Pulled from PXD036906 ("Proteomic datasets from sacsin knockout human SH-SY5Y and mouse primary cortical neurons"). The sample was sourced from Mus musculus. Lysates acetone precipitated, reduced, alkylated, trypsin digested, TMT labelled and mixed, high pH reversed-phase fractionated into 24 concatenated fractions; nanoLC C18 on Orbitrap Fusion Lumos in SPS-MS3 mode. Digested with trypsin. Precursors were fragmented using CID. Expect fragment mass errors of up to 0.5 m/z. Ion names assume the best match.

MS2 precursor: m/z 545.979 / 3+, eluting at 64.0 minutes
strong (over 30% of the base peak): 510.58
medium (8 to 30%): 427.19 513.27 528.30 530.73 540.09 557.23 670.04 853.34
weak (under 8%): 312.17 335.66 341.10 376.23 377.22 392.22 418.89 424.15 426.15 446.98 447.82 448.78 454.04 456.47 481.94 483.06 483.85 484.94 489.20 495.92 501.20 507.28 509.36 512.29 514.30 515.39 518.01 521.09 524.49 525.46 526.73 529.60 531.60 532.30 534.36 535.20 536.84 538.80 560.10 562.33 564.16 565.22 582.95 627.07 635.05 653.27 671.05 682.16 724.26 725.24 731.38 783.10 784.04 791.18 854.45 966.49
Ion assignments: y5^2 (335.66) | y6^2 (392.22) | y3 (426.15) | b6^2 (427.19) | b7^2 (483.85) | b3 (513.27) | b3 isotope (514.30) | y4 (557.23) | y9^2 (562.33) | y5 (670.04) | y5 isotope (671.05) | b5 (724.26) | b5 isotope (725.24) | b11^2 (731.38) | b6 (853.34) | b6 isotope (854.45) | b7 (966.49)
First choice: [+229.1629]-LGLPNELLMNHR (confidence 99%)
Mods: a TMT 6/10/11-plex tag on the N-terminus | Chemical formula: C69[13C]4H123N20[15N]O19S | Monoisotopic mass: 1634.9129 Da | Intensity explained: 29% | Bonds covered: 7 of 11 | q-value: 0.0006 | Species: Mus musculus | Residues whose order the peaks leave open: L1-L3, P4-N5, N10-H11